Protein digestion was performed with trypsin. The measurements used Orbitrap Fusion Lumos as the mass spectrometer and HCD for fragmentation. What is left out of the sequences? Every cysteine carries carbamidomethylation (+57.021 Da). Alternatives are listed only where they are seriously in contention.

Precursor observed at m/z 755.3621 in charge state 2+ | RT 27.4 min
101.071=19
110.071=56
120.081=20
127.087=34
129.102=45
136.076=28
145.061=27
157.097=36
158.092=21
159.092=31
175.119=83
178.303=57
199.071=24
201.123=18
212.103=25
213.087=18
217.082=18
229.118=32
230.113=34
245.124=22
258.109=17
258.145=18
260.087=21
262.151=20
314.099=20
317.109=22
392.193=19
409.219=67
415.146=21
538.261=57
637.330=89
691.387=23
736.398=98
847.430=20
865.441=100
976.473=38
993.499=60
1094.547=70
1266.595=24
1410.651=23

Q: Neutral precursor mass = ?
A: Using (m/z − 1.00728) × 2, the mass is 1508.710 Da.

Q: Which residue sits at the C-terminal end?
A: R (arginine).

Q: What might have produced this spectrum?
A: VGSGDTQEVVEFSR - 99%

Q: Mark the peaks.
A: 101.071 is imm. Q | 120.081 is imm. F | 129.102 is a2+ | 145.061 is GS internal | 157.097 is b2+ | 158.092 is y1-NH3+ | 175.119 is y1+ | 199.071 is DT-H2O internal | 201.123 is EV-CO internal | 212.103 is TQ-H2O internal | 217.082 is DT internal | 229.118 is EV internal | 230.113 is TQ internal | 245.124 is y2-NH3+ | 258.109 is QE internal | 260.087 is SGD internal | 262.151 is y2+ | 317.109 is GSGD internal | 392.193 is y3-NH3+ | 409.219 is y3+ | 538.261 is y4+ | 637.330 is y5+ | 736.398 is y6+ | 847.430 is y7-H2O+ | 865.441 is y7+ | 976.473 is y8-NH3+ | 993.499 is y8+ | 1094.547 is y9+ | 1266.595 is y11+ | 1410.651 is y13+

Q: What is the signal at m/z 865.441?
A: Peak at m/z 865.441, assigned y7+: the last 7 residues (EVVEFSR), charge 1+.

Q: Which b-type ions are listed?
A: b2.

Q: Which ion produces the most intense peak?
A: The peak at m/z 865.441 comes from y7+, that is, the last 7 residues (EVVEFSR), charge 1+.

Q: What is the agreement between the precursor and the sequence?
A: Theoretical m/z 755.3626; mass error -0.7 ppm.